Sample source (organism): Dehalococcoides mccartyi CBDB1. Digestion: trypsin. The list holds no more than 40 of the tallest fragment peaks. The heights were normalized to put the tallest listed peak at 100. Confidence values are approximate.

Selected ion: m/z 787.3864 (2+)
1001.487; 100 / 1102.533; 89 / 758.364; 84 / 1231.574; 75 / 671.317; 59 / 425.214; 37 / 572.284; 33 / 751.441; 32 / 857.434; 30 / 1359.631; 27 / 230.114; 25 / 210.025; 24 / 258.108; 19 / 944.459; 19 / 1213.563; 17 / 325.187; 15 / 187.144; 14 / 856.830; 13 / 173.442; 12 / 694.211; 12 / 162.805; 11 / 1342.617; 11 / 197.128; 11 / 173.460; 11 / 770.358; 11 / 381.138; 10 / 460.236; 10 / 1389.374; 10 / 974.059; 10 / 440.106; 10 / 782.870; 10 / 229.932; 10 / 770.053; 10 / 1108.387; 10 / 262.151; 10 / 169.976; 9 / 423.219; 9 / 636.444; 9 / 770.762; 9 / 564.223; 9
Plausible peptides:
- LTQETGSVWFYSR [99%]
PTMs: none; Formula: C72H104N18O22; Calculated monoisotopic mass: 1572.7573 Da; Matched intensity: 72%; Backbone bonds with an ion: 10 of 12; Protein's organism: Dehalococcoides mccartyi; Neutral mass: 1572.758 Da; Order not shown by the fragments: L1-T2, S12-R13
Matched peaks:
mz,ion
262.151,y2
425.214,y3
572.284,y4
758.364,y5
857.434,y6
944.459,y7
1001.487,y8
1102.533,y9
1231.574,y10
1359.631,y11
1213.563,y10-H2O
1342.617,y11-NH3
671.317,y11-H2O^2+
197.128,b2-H2O
325.187,b3-H2O
187.144,a2
230.114,int. TQ
258.108,int. QE